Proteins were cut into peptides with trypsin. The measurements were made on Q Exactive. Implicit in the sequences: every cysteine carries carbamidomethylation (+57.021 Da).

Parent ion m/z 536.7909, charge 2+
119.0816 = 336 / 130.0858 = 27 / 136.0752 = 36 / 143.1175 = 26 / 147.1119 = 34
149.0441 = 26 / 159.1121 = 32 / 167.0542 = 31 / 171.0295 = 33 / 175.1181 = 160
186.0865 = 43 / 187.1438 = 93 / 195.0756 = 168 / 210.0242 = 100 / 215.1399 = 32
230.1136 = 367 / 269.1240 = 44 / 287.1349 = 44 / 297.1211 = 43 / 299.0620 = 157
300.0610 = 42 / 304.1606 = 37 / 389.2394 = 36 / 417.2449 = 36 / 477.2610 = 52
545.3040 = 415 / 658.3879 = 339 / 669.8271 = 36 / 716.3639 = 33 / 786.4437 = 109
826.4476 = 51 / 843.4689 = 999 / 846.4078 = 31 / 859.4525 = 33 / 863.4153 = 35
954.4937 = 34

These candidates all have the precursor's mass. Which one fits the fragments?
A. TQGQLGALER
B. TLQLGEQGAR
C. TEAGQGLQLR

Option A. Per candidate, the matched b and y ions number 9 for A, 2 for B and 1 for C.

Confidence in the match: near certain
Marked peaks: [(175.1181, "y1"), (304.1606, "y2"), (417.2449, "y3"), (545.3040, "y5"), (658.3879, "y6"), (786.4437, "y7"), (843.4689, "y8"), (230.1136, "b2"), (287.1349, "b3"), (826.4476, "y8-NH3"), (954.4937, "y9-NH3"), (477.2610, "y9-H2O++"), (269.1240, "b3-H2O"), (186.0865, "internal QG")]